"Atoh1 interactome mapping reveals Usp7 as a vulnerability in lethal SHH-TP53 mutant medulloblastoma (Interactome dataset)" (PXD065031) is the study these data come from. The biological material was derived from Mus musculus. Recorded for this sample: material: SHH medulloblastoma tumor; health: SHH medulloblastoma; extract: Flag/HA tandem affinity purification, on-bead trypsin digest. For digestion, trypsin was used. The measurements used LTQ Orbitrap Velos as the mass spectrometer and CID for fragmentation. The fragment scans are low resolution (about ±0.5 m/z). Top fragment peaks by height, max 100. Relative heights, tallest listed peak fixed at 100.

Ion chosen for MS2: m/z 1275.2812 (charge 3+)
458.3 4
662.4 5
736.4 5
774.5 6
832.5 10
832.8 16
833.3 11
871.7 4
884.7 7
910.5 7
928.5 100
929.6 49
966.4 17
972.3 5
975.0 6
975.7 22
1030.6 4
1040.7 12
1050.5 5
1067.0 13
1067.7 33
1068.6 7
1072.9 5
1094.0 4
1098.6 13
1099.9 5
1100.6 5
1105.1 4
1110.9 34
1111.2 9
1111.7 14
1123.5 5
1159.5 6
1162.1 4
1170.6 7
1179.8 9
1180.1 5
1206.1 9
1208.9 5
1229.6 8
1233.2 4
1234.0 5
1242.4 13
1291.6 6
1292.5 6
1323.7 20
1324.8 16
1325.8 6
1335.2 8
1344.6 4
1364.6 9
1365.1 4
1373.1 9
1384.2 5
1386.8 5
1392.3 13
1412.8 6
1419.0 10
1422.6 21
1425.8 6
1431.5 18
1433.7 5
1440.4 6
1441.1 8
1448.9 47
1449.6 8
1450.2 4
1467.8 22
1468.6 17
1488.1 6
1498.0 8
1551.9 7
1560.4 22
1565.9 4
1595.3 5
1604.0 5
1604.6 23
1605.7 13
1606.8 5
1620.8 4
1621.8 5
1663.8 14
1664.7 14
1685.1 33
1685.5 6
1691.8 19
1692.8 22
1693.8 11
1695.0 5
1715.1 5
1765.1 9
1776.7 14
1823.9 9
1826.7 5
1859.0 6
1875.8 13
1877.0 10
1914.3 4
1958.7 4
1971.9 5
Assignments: {"458.3": "y3", "774.5": "y6", "928.5": "y8", "1098.6": "y10", "1323.7": "y12", "662.4": "y12^2+", "1467.8": "y14", "1663.8": "y16", "832.5": "y16^2+", "1765.1": "y17", "975.0": "y19^2+", "1067.0": "y21^2+", "1110.9": "y22^2+", "1685.1": "y32^2+", "1229.6": "b12", "1691.8": "b16", "1875.8": "b18", "1030.6": "b20^2+", "1392.3": "b28^2+", "1448.9": "b29^2+", "910.5": "y8-H2O", "1776.7": "b35^2+ or y34-NH3^2+", "929.6": "y8 13C", "1324.8": "y12 13C", "1468.6": "y14 13C", "1664.7": "y16 13C", "1692.8": "b16 13C"}
Peptide: ALASIYSPDHSSNNFSPSPSTPVGSPQGLPGTSQWPR [probable, 90%]
Mods: none; Calculated mass: 3822.8238 Da; Backbone bonds with an ion: 14 of 36; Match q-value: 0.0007; From protein: Transcription factor E2-alpha (Tcf3, P15806); Protein positions: 333-369; Taxon: Mus musculus; Residues whose order the peaks leave open: A1-I5, Y6-S12, N13-F15, P17-S18, P19-S20, P22-V23, G24-S25, P26-Q27, P30-G31, T32-Q34, W35-R37